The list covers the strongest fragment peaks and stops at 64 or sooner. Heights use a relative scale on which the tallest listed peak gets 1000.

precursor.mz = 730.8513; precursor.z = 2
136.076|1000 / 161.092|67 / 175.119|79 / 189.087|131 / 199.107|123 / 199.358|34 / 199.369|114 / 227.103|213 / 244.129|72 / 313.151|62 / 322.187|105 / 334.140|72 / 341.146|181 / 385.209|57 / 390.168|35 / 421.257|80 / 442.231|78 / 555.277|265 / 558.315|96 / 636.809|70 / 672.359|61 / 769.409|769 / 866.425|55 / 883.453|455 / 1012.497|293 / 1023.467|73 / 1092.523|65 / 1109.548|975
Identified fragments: 175.119 [y1 +R]; 322.187 [y2 +F]; 421.257 [y3 +V]; 558.315 [y4 +H]; 672.359 [y5 +N]; 769.409 [y6 +P]; 385.209 [y6²⁺]; 883.453 [y7 +N]; 442.231 [y7²⁺]; 1012.497 [y8 +E]; 1109.548 [y9 +P]; 555.277 [y9²⁺]; 636.809 [y10²⁺ +Y]; 189.087 [b2 +TS]; 866.425 [y7-NH3]; 1092.523 [y9-NH3]; 334.140 [b3-H2O]; 161.092 [a2]; 199.107 [PE-CO internal]; 227.103 [PE internal]; 341.146 [PEN internal]; 390.168 [YPE internal]; 136.076 [imm Y]
Leading candidate: TSYPENPNHVFR (very high, 99%)
PTMs: none; Chemical formula: C65H93N19O20; Monoisotopic mass: 1459.6844 Da; Precursor mass error: +2.5 ppm; Bond coverage: 10 of 11; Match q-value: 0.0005; Organism: Rattus norvegicus; Residues the ladder does not order: T1-S2

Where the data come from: Species sampled: Rattus norvegicus. Experimental condition: method: nanoLC-MS/MS, data-dependent acquisition, label-free. The digesting enzyme was trypsin.